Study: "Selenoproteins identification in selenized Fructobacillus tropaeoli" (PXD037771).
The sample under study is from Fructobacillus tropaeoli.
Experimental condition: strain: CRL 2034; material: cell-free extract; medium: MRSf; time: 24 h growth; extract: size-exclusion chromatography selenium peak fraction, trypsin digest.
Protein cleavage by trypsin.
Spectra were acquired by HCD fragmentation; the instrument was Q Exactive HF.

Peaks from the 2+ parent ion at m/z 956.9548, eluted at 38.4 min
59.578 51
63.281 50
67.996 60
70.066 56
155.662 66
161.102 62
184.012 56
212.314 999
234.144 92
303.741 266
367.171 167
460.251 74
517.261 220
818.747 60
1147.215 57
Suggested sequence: TAGHIAYNQEPDVPADSK
Match confidence: 60%
Measured neutral mass: 1911.895 Da
Fragment assignments:
517.261 → y5
367.171 → b4
234.144 → y2
70.066 → imm P